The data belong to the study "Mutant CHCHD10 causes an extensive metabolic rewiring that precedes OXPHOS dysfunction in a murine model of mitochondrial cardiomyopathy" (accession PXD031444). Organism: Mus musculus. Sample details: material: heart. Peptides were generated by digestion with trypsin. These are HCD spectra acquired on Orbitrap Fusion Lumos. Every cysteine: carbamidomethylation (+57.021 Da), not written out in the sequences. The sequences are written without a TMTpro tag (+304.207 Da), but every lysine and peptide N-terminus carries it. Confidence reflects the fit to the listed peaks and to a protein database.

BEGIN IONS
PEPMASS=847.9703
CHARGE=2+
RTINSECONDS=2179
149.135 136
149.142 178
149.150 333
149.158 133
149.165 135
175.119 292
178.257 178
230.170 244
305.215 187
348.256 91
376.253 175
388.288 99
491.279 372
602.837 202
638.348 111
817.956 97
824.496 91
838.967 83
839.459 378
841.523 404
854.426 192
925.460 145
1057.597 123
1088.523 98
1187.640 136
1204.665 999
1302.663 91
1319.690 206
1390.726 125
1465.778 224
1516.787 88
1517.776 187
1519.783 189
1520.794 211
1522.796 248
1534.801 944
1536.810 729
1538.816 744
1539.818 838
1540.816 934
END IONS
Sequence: ADFSEAYKR, secure, 99%
Modified residues: only the fixed ones
Formula: C64[13C]14H121N15[15N]4O22
Calculated monoisotopic mass: 1693.9285 Da
Explained intensity: 39%
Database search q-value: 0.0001
Protein match: 2',3'-cyclic-nucleotide 3'-phosphodiesterase (Cnp, P16330)
Species: Mus musculus
Fragment matches: y1 = 175.12, y4 = 841.52, y6 = 1057.60, y7 = 1204.67, y7++ = 602.84, y8 = 1319.69, b1 = 376.25, b2 = 491.28, b3 = 638.35, b5 = 854.43, b6 = 925.46, b7 = 1088.52, y4-NH3 = 824.50, y7-NH3 = 1187.64, y8-NH3 = 1302.66, a1 = 348.26, precursor-H2O++ = 838.97, precursor-NH3++ = 839.46, intact tag = 305.22